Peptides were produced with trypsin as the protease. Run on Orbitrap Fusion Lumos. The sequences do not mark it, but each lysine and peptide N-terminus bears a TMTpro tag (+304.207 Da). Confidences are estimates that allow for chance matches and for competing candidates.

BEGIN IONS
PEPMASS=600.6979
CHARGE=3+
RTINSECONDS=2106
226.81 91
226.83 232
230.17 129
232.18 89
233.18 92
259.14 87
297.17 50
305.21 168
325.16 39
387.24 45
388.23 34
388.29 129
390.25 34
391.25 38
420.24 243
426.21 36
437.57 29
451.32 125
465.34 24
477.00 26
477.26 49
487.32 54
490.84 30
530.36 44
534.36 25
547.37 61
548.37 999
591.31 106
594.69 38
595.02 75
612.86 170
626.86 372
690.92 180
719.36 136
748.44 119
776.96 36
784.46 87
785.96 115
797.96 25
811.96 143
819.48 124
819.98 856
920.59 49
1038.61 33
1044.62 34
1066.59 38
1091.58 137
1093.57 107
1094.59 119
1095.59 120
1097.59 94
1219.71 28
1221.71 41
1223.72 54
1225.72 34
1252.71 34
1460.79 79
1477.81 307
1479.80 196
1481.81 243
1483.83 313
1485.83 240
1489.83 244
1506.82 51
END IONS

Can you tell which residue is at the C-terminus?
Lysine, symbol K.

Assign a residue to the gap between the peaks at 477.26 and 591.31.
The distance between the peaks is 114.05, which fits the residue mass of asparagine (N), 114.04.

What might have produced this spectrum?
1. N[Deamidated]GNQTKPK: 0.99

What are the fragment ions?
451.32 is y1, 548.37 is y2, 490.84 is y3^2, 690.92 is y7^2, 420.24 is b1, 477.26 is b2, 591.31 is b3, 719.36 is b4, 1252.71 is b6, 626.86 is b6^2, 530.36 is y2-H2O, 594.69 is precursor-H2O^3, 595.02 is precursor-NH3^3, 305.21 is cleaved tag

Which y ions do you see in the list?
y1, y2, y3 and y7.